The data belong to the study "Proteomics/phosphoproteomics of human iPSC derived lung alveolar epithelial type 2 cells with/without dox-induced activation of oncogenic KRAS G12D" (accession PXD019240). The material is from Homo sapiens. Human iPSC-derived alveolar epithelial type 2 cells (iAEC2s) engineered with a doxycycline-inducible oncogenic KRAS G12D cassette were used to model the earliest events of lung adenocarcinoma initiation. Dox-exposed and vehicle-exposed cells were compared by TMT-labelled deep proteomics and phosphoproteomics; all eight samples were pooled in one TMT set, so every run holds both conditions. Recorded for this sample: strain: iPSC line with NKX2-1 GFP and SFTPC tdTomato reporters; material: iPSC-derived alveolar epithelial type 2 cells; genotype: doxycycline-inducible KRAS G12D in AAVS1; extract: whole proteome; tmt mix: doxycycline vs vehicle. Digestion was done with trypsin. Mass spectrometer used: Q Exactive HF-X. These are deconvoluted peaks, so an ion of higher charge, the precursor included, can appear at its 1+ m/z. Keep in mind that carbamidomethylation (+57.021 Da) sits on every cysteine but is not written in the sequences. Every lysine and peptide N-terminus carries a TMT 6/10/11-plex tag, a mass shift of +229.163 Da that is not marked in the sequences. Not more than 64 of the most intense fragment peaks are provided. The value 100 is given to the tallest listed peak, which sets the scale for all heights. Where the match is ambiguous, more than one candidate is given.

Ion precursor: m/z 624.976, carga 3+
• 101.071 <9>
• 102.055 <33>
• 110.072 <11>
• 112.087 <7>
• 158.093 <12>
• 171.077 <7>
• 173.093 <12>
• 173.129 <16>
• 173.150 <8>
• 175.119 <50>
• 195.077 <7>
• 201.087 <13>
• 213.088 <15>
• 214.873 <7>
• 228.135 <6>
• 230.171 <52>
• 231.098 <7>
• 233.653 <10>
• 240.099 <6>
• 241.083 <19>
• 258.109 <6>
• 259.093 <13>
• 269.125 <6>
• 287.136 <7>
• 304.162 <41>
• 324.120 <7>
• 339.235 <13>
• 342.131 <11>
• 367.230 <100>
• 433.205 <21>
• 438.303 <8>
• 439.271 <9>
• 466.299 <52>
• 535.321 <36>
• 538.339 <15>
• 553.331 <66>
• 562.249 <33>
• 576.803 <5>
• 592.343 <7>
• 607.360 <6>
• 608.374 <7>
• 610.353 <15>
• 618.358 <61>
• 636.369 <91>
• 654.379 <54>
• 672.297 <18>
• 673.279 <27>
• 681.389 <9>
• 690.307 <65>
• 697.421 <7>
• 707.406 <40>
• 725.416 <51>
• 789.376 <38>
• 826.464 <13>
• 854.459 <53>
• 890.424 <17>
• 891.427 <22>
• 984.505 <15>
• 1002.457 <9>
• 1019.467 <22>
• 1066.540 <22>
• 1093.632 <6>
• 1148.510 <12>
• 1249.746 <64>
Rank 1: HVSTAEETVQEEER
Assignment confidence: very high, 99%
Modifications: only the fixed ones
Elemental formula: C74[13C]4H126N21[15N]O31
Monoisotopic mass: 1871.9064 Da
Share of listed intensity explained: 79%
Cleavages seen: 13 of 13
Organism: Homo sapiens
Measured neutral mass: 1871.906 Da
Stretches of unproven order: none
Fragment annotation:
101.071	immonium Q
102.055	immonium E
110.072	immonium H
112.087	immonium R-NH3
158.093	y1-NH3+
173.093	int TA
175.119	y1+
201.087	int AE
213.088	int ET-H2O
228.135	int VQ
230.171	intact tag
231.098	int ET
233.653	b2++
240.099	int QE-H2O
241.083	int EE-H2O
258.109	int QE
259.093	int EE
287.136	y2-NH3+
304.162	y2+
339.235	a1+
367.230	b1+
433.205	y3+
438.303	a2+
466.299	b2+
535.321	b3-H2O+
553.331	b3+
562.249	y4+
636.369	b4-H2O+
654.379	b4+
672.297	y5-H2O+
673.279	y5-NH3+
690.307	y5+
697.421	a5+
707.406	b5-H2O+
725.416	b5+
789.376	y6+
826.464	a6+
854.459	b6+
890.424	y7+
1019.467	y8+
1066.540	b8-H2O+
1148.510	y9+